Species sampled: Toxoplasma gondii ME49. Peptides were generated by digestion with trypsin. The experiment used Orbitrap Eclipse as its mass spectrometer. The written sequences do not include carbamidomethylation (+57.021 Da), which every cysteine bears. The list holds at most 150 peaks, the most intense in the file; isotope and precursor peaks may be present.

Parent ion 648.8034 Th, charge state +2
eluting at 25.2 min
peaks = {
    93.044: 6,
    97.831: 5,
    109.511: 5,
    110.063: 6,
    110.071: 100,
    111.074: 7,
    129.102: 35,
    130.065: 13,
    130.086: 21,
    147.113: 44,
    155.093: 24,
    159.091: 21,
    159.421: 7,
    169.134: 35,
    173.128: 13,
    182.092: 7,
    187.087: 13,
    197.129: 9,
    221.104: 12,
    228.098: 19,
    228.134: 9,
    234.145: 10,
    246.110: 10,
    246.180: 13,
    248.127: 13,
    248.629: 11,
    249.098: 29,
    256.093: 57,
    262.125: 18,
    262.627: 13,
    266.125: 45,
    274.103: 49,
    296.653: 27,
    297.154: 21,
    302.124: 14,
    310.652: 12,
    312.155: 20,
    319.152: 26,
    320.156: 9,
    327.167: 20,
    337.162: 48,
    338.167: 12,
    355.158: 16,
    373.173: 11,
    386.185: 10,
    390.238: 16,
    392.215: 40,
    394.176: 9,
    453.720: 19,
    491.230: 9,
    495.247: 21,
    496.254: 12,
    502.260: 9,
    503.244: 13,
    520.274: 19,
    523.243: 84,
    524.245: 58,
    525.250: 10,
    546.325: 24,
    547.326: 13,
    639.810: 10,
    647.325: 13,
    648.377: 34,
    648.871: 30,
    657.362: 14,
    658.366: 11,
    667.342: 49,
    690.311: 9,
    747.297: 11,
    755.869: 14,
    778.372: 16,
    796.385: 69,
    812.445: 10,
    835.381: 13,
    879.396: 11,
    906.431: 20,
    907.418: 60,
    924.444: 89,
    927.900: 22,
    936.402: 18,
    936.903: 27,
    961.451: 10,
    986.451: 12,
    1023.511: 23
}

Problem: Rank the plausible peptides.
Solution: DGTVQEFQGTSK (prob. 0.90)

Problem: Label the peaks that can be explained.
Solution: [(147.113, "y1"), (234.145, "y2"), (392.215, "y4"), (520.274, "y5"), (667.342, "y6"), (796.385, "y7"), (924.444, "y8"), (1023.511, "y9"), (274.103, "b3"), (373.173, "b4"), (129.102, "y1-H2O"), (130.086, "y1-NH3"), (502.260, "y5-H2O"), (503.244, "y5-NH3"), (778.372, "y7-H2O"), (906.431, "y8-H2O"), (907.418, "y8-NH3"), (453.720, "y8-H2O 2+"), (256.093, "b3-H2O"), (355.158, "b4-H2O"), (246.110, "a3"), (228.134, "int(VQ)")]
Likely interfering peptide: HQAWPVDSCSEHTNEHQGVGSVK, 4+, precursor 648.04. Ions: y2 246.180, b2 266.125, b3 337.162, y4 390.238, b4 523.243, y6 546.325